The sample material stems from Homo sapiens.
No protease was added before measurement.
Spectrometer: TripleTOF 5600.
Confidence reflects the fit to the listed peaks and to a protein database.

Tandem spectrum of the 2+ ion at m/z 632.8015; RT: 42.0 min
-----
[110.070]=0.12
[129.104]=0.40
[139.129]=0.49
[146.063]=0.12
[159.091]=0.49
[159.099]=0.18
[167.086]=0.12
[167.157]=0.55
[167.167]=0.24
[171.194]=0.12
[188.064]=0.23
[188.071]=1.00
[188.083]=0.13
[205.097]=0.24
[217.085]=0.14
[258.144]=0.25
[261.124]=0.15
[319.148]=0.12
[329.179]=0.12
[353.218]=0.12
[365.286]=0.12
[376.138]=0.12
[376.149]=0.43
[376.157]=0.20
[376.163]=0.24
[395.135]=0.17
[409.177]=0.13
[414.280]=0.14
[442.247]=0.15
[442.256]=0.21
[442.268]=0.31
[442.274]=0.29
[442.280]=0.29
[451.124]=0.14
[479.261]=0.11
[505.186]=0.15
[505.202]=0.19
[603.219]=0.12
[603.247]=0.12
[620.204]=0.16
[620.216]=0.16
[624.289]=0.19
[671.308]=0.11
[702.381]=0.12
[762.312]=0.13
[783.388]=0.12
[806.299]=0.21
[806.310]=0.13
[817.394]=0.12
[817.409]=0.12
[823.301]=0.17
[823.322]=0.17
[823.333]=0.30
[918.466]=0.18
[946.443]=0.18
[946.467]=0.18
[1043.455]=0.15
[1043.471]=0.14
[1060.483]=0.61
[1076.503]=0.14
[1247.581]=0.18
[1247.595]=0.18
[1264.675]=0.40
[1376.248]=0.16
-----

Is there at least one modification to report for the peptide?
The answer is no.

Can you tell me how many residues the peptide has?
Length: 10 residues.

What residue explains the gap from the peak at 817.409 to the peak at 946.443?
A difference of 129.034 is observed; it matches glutamate (E), residue mass 129.043.

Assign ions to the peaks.
immonium W at 159.09 | y1 at 205.10 | b2 at 258.14 | b3-H2O at 353.22 | internal-PYD at 376.15 | b4 at 442.27 | prec-NH3^2+ at 624.29 | b6 at 702.38 | y6-NH3 at 806.30 | b7 at 817.41 | y6 at 823.32 | b8 at 946.44 | b9-NH3 at 1043.47 | b9 at 1060.48

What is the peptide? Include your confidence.
KELAPYDENW - 0.99